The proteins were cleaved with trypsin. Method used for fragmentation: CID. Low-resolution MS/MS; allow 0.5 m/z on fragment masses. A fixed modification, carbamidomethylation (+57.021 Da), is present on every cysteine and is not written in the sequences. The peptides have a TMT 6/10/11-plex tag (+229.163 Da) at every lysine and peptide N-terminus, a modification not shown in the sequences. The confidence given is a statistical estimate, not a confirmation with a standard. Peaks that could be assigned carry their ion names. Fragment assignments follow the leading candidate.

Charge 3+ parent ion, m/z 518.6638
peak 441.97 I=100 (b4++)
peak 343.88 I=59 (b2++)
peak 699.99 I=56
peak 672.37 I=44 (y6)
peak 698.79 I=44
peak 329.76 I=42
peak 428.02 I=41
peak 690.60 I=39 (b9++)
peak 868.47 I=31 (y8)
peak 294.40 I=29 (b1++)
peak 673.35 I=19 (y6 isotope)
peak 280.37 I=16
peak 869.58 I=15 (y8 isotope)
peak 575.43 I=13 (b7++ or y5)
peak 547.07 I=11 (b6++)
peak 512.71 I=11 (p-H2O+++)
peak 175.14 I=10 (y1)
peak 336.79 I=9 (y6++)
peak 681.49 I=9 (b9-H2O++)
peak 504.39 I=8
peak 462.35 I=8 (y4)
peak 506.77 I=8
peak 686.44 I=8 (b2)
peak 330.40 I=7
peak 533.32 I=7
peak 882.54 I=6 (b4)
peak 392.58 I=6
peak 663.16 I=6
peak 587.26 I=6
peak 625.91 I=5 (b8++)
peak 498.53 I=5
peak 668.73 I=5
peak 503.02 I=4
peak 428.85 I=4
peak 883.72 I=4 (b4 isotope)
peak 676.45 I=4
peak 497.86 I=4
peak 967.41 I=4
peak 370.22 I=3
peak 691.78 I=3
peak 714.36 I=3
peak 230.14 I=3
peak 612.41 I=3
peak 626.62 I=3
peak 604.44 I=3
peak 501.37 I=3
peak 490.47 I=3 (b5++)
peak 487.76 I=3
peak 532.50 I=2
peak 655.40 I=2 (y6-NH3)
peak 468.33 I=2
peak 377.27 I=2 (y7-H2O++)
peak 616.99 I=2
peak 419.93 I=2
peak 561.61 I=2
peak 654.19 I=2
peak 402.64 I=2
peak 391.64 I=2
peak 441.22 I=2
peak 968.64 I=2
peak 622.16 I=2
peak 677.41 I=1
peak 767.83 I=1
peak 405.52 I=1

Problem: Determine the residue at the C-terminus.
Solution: Arginine (R).

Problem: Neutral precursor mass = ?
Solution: By the relation M = (m/z − 1.00728) × 3, M is 1552.970 Da.

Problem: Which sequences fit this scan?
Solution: KVPVPIGTER
Probability: 99%

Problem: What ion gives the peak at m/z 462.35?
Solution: That's y4 at m/z 462.35, in other words the last 4 residues (GTER), charge 1+.

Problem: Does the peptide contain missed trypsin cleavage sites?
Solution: 1, after K1.

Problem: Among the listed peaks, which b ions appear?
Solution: b1, b2, b4, b5, b6, b8 and b9.